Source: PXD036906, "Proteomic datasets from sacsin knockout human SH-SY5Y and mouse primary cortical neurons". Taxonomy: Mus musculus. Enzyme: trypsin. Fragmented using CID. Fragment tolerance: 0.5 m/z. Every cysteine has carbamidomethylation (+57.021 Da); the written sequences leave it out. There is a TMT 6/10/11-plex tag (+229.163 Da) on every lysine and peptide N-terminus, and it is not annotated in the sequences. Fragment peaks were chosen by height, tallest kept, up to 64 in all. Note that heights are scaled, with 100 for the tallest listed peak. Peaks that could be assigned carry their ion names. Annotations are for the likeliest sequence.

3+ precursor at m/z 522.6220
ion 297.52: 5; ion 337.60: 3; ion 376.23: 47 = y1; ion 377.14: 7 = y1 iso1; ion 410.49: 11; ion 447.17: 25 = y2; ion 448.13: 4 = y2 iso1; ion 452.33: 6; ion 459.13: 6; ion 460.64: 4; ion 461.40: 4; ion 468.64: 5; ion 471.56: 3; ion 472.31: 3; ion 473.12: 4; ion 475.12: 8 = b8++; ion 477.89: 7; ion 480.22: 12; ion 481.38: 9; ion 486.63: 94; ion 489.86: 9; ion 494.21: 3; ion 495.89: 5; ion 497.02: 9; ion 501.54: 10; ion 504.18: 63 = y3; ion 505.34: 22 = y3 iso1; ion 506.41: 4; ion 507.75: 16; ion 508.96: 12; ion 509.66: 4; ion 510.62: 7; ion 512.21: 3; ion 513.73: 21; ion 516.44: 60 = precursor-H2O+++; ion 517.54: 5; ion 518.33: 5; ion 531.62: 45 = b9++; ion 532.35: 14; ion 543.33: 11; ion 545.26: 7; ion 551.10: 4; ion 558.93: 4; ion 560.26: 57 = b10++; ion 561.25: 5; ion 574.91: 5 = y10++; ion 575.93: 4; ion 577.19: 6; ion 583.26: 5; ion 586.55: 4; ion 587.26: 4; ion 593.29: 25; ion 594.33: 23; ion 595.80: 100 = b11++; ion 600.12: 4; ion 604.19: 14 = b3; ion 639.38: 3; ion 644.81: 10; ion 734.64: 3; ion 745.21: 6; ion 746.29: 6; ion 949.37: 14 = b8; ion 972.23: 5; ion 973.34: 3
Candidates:
* MGWSGSGGLGAK - secure, 99%
Formula: C63[13C]8H114N16[15N]2O19S | Precursor error: +0.3 ppm | From protein: Calcium homeostasis endoplasmic reticulum protein (Cherp, Q8CGZ0) | Protein positions: 861-872 | Order not shown by the fragments: M1-G2, S4-G8